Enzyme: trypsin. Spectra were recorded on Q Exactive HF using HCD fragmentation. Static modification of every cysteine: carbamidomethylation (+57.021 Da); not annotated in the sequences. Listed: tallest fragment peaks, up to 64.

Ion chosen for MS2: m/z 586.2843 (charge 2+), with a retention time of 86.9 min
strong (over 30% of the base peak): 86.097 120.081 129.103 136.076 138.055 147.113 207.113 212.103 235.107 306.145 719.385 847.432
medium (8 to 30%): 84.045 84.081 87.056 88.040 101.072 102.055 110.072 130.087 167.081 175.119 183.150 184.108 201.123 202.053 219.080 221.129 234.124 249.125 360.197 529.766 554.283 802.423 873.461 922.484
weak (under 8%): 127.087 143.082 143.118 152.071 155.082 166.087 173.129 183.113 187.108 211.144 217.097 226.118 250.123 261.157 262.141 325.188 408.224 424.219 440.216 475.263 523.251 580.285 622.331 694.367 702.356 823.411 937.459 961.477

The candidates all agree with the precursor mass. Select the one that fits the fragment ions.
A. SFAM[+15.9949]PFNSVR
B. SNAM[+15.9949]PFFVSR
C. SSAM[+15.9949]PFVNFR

A.

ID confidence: 0.99
Identified fragments: 719.39 -> y6, 207.11 -> a2, 120.08 -> Imm-F, 306.15 -> b3, 235.11 -> b2, 175.12 -> y1, 873.46 -> y8-CH4SO, 554.28 -> precursor-CH4SO^2, 87.06 -> Imm-N, 360.20 -> y6^2, 802.42 -> y7-CH4SO, 622.33 -> y5, 475.26 -> y4, 702.36 -> y6-NH3, 937.46 -> y8, 217.10 -> b2-H2O
Probable co-eluting peptide: IPNPNIDFNK (2+), giving 147.11 -> y1, 211.14 -> b2, 261.16 -> y2, 325.19 -> b3, 408.22 -> y3, 523.25 -> y4, 847.43 -> y7, 961.48 -> y8